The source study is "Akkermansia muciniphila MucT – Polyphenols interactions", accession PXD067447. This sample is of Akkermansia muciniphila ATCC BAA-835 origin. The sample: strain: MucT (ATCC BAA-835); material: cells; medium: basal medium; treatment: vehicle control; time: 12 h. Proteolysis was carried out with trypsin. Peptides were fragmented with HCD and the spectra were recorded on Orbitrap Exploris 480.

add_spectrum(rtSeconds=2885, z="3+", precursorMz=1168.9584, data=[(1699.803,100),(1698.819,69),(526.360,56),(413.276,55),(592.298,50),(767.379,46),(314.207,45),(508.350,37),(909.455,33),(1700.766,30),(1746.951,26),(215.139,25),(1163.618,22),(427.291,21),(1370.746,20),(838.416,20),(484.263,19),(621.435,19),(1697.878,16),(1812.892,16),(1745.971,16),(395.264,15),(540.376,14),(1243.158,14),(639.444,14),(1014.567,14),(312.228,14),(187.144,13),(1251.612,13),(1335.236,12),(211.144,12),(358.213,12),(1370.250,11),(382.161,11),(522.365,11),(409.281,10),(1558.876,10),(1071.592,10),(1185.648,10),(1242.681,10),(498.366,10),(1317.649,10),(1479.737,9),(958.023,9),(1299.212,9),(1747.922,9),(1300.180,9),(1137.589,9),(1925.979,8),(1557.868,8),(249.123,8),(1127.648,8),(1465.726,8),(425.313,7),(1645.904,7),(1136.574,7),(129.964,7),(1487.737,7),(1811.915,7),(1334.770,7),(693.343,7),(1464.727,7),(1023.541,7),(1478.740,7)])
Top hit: YKDRPGIIALIGSALSSNGINIDNIAAPADHATR (90%)
Modifications: none; Chemical formula: C152H250N46O49; Monoisotopic mass: 3503.8485 Da; Intensity explained: 15%; Cleavages seen: 9 of 33; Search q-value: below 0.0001; Order not shown by the fragments: Y1-A9, I11-I20, N21-I22, N24-I25, P28-D30, H31-R34
Peak assignments: 484.263 y4, 767.379 y7, 838.416 y8, 909.455 y9, 1014.567 b9, 1127.648 b10, 1136.574 y11, 1251.612 y12, 1478.740 y14, 1479.737 y14 isotope
Probably co-isolated: TIVVLLPDTGDRYLSTPLFTD (2+, m/z 1168.63): 215.139 b2, 314.207 b3, 382.161 y3, 413.276 b4, 526.360 b5, 592.298 y5, 639.444 b6, 693.343 y6